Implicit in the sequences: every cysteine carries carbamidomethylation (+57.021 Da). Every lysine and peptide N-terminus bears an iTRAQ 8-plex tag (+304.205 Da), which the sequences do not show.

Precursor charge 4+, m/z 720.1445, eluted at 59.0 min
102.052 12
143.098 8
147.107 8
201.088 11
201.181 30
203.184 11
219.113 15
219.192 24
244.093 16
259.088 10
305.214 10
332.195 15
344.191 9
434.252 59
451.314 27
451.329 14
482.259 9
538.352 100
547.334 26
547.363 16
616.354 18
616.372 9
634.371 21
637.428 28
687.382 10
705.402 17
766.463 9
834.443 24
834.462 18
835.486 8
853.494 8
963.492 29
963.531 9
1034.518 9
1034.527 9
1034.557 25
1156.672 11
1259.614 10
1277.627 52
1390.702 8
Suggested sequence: ELSAEEANELFALVFGSEVSK, 99%
Monoisotopic mass: 2876.5269 Da; Error: +7.6 ppm; Intensity explained: 70%; Backbone bonds with an ion: 15 of 20; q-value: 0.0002; Source protein: ubiquitinyl hydrolase 1 (Ahy_A05g021852, A0A444YX62); Location: 121-141; Taxon: Arachis hypogaea; Measured neutral mass: 2876.549 Da; Order not shown by the fragments: N8-E9, F11-L13, V14-G16
Ions assigned: 538.35 y2 | 434.25 b1 | 1277.63 b9 | 963.49 b6 | 637.43 y3 | 451.31 y1 | 547.33 b2 | 834.44 b5 | 634.37 b3 | 616.35 b3-H2O | 705.40 b4 | 244.09 internal-NE | 219.11 internal-FA | 332.20 internal-LFA | 1156.67 y8 | 201.09 internal-AE | 1259.61 b9-H2O | 305.21 cleaved tag | 1034.53 b7 | 766.46 y4 | 853.49 y5 | 1390.70 b10 | 835.49 y5-H2O

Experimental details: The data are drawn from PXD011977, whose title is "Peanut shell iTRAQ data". The material is from Arachis hypogaea. Recorded for this sample: run type: fraction series; material: shell; extract: high-pH reversed-phase peptide fraction; itraq channels: mixed treatment conditions. The protease here was trypsin. MS/MS acquired on TripleTOF 5600.